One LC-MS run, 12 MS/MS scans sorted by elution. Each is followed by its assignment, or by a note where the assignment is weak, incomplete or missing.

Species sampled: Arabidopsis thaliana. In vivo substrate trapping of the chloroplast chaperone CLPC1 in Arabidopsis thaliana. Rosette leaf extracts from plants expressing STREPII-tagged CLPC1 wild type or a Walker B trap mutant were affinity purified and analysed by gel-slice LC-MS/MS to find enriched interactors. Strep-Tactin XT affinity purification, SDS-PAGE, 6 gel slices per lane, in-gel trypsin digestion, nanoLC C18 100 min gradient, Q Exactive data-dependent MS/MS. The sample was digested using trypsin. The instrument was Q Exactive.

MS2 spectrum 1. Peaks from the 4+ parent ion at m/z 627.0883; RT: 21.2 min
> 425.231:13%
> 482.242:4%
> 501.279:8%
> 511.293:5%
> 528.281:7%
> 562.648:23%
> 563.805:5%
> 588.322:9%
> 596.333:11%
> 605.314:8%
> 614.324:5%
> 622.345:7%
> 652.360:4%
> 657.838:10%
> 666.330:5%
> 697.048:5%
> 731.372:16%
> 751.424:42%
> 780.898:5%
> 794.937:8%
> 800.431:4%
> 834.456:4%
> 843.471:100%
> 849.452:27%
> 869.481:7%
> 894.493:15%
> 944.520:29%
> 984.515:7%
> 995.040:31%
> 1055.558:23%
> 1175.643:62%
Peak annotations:
  425.231 y7^2
  501.279 y13^3
  511.293 internal PSPTK
  562.648 y15^3
  588.322 y10^2
  596.333 y16^3
  652.360 y11^2
  751.424 y13^2
  794.937 y14^2
  834.456 y15-H2O^2
  843.471 y15^2
  849.452 y7
  944.520 y17^2
  995.040 y18^2
  1175.643 y10
Interpretation: TTTNVTTTPSPTKPTKPETFISR (very likely)
Calculated mass: 2504.3122 Da | Backbone bonds with an ion: 9 of 22

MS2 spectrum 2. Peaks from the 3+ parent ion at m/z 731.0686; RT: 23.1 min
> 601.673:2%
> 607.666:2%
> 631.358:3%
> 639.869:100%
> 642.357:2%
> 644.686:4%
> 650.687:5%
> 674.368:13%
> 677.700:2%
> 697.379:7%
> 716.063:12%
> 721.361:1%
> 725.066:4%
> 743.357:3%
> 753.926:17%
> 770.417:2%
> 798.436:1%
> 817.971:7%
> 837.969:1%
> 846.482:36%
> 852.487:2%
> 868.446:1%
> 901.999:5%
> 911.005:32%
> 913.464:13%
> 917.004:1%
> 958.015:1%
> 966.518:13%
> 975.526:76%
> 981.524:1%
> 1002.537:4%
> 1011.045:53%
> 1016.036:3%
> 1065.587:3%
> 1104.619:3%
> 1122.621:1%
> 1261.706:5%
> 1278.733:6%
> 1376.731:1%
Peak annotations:
  631.358 y11-NH3^2
  639.869 y11^2
  642.357 y5
  650.687 y17^3
  674.368 y18^3
  697.379 y12^2
  725.066 precursor-H2O^3
  753.926 y13^2
  770.417 y6
  798.436 b7
  817.971 y14^2
  837.969 y15-NH3^2
  846.482 y15^2
  901.999 y16-H2O^2
  911.005 y16^2
  913.464 b8
  966.518 y8-NH3
  975.526 y17^2
  1002.537 y18-NH3^2
  1011.045 y18^2
  1065.587 y9-NH3
  1261.706 y11-NH3
  1278.733 y11
  1376.731 y12-NH3
Interpretation: [Carbamidomethyl]-LAEEGKLDPVVGRQPQIER (very likely)
Calculated mass: 2190.1757 Da | Backbone bonds with an ion: 10 of 18

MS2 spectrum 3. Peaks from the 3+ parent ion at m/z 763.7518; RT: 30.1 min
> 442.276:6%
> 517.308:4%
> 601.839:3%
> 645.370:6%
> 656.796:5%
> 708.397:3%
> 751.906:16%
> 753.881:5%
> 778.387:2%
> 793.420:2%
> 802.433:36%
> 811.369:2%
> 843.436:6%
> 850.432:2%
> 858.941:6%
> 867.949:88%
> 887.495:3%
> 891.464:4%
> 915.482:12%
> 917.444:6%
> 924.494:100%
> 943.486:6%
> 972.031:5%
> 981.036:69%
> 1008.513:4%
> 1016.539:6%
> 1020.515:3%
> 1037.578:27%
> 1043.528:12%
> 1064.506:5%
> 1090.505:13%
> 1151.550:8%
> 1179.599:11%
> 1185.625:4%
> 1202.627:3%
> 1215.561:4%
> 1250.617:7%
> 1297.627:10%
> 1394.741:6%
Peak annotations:
  601.839 y11^2
  708.397 y13^2
  751.906 y14^2
  793.420 y15-H2O^2
  802.433 y15^2
  858.941 y16-H2O^2
  867.949 y16^2
  915.482 y17-H2O^2
  924.494 y17^2
  972.031 y18-H2O^2
  981.036 y18^2
  1037.578 y19^2
  1185.625 y11-NH3
Interpretation: NTLLIMTSNVGSSVIEK[Carbamidomethyl]GGRR (long shot); alternatively NTLLIMTSNVGSSVIE[Carbamidomethyl]KGGRR (long shot)
The doubt is over which residue is modified.

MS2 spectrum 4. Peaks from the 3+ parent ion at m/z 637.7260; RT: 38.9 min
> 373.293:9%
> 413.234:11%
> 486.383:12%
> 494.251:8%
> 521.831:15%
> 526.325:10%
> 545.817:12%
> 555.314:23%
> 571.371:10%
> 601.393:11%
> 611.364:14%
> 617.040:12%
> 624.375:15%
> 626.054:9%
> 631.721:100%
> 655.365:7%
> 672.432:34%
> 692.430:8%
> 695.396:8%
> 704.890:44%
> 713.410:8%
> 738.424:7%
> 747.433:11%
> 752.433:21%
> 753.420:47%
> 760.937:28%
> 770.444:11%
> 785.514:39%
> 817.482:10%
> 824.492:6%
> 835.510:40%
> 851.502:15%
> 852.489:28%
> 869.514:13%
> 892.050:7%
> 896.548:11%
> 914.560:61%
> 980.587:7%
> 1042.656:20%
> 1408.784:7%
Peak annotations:
  521.831 y9^2
  555.314 b9-NH3^2
  571.371 y10^2
  601.393 y5
  611.364 b10-H2O^2
  624.375 b5-NH3
  631.721 precursor-H2O^3
  672.432 y6
  692.430 y12^2
  704.890 b12-NH3^2
  713.410 b12^2
  752.433 b6-H2O
  753.420 b6-NH3
  760.937 b13-H2O^2
  770.444 b6
  785.514 y7
  817.482 b14-H2O^2
  835.510 y14^2
  851.502 b7-H2O
  852.489 b7-NH3
  869.514 b7
  892.050 y15^2
  896.548 y8-H2O
  914.560 y8
  980.587 b8-NH3
  1042.656 y9
  1408.784 b12-NH3
Interpretation: QLTK[Carbamidomethyl]LEVKEIADILLK (likely)

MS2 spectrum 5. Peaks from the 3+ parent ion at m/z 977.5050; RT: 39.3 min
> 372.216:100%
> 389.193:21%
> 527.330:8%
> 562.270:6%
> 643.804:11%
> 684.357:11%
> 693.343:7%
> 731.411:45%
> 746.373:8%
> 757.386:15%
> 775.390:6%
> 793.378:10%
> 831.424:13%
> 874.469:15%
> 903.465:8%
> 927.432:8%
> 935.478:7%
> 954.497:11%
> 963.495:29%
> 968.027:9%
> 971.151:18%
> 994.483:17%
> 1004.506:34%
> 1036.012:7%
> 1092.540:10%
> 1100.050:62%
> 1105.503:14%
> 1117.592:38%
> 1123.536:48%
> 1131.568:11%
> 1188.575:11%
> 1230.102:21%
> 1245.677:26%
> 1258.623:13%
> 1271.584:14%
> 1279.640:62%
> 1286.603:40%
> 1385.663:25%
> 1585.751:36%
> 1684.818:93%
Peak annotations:
  562.270 b9^2
  643.804 b10^2
  684.357 b6
  693.343 b11^2
  731.411 y7
  793.378 b13^2
  831.424 b7
  903.465 y9
  954.497 b16-H2O^2
  963.495 b16^2
  994.483 b8
  1004.506 y10
  1100.050 b19^2
  1117.592 y11
  1123.536 b9
  1230.102 b21^2
  1245.677 y12
  1279.640 b22^2
  1286.603 b10
  1385.663 b11
  1585.751 b13
  1684.818 b14
Interpretation: KPTDIEFYEYVEAVKLTGDPYVPAGK picked at isotope +1 (near certain)
Calculated mass: 2928.4797 Da | Backbone bonds with an ion: 14 of 25

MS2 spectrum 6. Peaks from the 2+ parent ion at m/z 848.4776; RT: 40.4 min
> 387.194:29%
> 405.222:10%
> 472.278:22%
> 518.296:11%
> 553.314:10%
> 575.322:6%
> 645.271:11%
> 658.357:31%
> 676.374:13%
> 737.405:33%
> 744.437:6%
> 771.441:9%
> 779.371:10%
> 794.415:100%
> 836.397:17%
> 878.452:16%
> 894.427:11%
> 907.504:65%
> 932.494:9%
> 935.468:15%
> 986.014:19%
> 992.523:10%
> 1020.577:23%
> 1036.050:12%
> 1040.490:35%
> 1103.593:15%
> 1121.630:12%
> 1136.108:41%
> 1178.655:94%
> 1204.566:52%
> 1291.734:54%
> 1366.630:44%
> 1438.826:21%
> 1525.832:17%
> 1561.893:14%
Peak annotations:
  518.296 b4
  553.314 y5
  575.322 b5
  658.357 b6-H2O
  676.374 b6
  737.405 y7
  771.441 b7-H2O
  794.415 y8
  907.504 y9
  1020.577 y10
  1121.630 y11
  1178.655 y12
  1291.734 y13
  1438.826 y14
  1525.832 y15
Interpretation: [Carbamidomethyl]-ISFLGTLIGPSPPSPR (very likely)
Calculated mass: 1694.9356 Da | Backbone bonds with an ion: 10 of 15

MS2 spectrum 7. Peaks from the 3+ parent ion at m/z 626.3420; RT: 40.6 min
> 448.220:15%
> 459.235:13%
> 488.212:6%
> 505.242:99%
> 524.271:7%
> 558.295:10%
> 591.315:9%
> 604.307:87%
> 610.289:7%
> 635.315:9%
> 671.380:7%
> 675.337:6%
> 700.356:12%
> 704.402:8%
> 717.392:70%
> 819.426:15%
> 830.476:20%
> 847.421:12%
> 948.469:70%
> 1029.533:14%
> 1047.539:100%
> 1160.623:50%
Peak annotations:
  448.220 y4
  488.212 y5-NH3
  505.242 y5
  524.271 b9^2
  591.315 b5
  604.307 y6
  704.402 b6
  717.392 y7
  819.426 b7
  830.476 y8
  948.469 b8
  1029.533 b9-H2O
  1047.539 b9
  1160.623 b10
Interpretation: LSFKDIDEVILVGGS[Formyl]TR (toss-up); alternatively LSFKDIDEVILVGGST[Formyl]R (toss-up)
The doubt is over which residue is modified.

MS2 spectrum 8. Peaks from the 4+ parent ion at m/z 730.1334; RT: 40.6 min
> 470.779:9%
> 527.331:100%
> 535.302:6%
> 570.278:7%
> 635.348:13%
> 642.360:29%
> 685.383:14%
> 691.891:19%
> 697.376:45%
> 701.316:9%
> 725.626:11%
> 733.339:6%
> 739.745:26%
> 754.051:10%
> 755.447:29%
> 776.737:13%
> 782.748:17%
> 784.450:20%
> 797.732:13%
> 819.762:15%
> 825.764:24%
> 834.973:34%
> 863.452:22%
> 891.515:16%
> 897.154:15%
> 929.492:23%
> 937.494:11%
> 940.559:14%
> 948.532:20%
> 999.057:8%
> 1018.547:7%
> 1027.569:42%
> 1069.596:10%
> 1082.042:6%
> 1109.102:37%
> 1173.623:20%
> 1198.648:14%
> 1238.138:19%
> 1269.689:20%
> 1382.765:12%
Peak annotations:
  470.779 y9^2
  527.331 y5
  535.302 y10^2
  570.278 internal PTLEE
  635.348 y12^2
  642.360 y6
  685.383 y19^3
  691.891 y13^2
  697.376 y25^4
  701.316 b6
  725.626 precursor-H2O^4
  733.339 internal PTLEEY
  739.745 y20^3
  755.447 y7
  782.748 y21^3
  784.450 y14^2
  797.732 b21^3
  825.764 y22^3
  834.973 y15^2
  863.452 y23^3
  891.515 y16^2
  897.154 y24^3
  929.492 y25^3
  940.559 y9
  948.532 y17^2
  999.057 y18^2
  1018.547 y19-H2O^2
  1027.569 y19^2
  1069.596 y10
  1082.042 b19^2
  1109.102 y20^2
  1173.623 y21^2
  1198.648 y11
  1238.138 y22^2
  1269.689 y12
  1382.765 y13
Interpretation: MPTLEEYGTNLTK[Carbamidomethyl]LAEEGKLDPVVGR (very likely)
Calculated mass: 2916.4903 Da | Backbone bonds with an ion: 20 of 25

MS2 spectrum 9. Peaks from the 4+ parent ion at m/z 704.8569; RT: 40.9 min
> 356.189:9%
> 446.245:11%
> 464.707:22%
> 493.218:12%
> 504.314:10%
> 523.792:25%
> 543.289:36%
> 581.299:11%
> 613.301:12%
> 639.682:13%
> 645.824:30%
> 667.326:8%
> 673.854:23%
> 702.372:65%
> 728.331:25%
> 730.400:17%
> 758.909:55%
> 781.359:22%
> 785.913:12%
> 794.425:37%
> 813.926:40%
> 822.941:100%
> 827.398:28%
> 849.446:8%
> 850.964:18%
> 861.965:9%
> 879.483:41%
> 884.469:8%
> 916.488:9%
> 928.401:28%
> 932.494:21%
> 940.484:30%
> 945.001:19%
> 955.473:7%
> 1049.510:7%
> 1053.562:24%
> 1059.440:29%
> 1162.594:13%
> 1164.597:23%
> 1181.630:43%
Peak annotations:
  464.707 b8^2
  523.792 y9^2
  581.299 y10^2
  645.824 y11^2
  667.326 b6
  702.372 y12^2
  758.909 y13^2
  781.359 b7
  813.926 y14-H2O^2
  822.941 y14^2
  879.483 y15^2
  928.401 b8
  945.001 y16^2
  1059.440 b9
Interpretation: AHPDVFNM[Oxidation]MLQILEDGRLTDSK[Carbamidomethyl]GR (long shot); alternatively AHPDVFNM[Oxidation]MLQILEDGRLTD[Carbamidomethyl]SKGR (long shot)
The doubt is over which residue is modified.

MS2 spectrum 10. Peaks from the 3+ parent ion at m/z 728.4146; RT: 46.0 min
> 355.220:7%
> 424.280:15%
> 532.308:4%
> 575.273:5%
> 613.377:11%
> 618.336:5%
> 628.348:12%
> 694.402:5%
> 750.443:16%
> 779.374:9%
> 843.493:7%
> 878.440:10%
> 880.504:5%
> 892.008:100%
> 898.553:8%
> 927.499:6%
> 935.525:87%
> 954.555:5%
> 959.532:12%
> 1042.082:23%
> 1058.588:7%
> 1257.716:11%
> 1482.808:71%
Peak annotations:
  750.443 y13^2
  892.008 y16^2
  935.525 y17^2
  1042.082 y20^2
Interpretation: VGGVSPADITALLITLESNRR picked at isotope +1 (very likely)
Calculated mass: 2181.2117 Da | Backbone bonds with an ion: 4 of 20

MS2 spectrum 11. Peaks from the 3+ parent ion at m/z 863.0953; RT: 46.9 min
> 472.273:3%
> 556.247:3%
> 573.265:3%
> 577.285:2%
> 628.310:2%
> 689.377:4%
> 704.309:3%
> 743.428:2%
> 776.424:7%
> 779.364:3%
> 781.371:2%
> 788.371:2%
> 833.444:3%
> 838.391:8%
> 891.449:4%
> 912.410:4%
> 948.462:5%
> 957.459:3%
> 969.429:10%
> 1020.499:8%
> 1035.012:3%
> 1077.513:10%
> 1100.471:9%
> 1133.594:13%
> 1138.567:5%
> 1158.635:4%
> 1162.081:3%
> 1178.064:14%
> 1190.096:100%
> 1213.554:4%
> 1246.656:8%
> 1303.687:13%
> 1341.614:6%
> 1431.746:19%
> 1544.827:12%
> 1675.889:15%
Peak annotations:
  776.424 y7
  838.391 b7
  891.449 y8
  969.429 b8
  1020.499 y9
  1100.471 b9
  1133.594 y10
  1190.096 y20^2
  1213.554 b10
  1246.656 y11
  1341.614 b11
Interpretation: AHPD[Carbamidomethyl]VFNMMLQILEDGRLTDSK (long shot)

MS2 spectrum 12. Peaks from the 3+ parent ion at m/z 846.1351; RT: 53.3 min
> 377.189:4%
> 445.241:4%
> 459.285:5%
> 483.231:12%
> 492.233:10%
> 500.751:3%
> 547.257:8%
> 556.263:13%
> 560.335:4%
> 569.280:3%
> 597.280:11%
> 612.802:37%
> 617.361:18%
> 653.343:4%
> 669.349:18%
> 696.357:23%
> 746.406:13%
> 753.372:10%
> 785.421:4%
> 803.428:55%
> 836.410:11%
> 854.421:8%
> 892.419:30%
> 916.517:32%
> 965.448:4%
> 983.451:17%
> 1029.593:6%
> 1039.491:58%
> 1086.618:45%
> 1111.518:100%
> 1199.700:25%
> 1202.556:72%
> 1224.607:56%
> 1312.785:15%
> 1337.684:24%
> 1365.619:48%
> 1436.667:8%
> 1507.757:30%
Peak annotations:
  377.189 b7^2
  459.285 y5
  483.231 b9-H2O^2
  492.233 b9^2
  547.257 b10-H2O^2
  556.263 b10^2
  560.335 y6
  569.280 a5
  597.280 b5
  612.802 b11^2
  617.361 y7
  669.349 b12^2
  696.357 b6
  746.406 y8
  753.372 b7
  785.421 y9-H2O
  803.428 y9
  836.410 b8-H2O
  854.421 b8
  916.517 y10
  965.448 b9-H2O
  983.451 b9
  1029.593 y11
  1086.618 y12
  1111.518 b10
  1199.700 y13
  1224.607 b11
  1312.785 y14
  1337.684 b12
Interpretation: [Formyl]-LGHNFVGTEQILLGLIGEGTGIAAK (likely)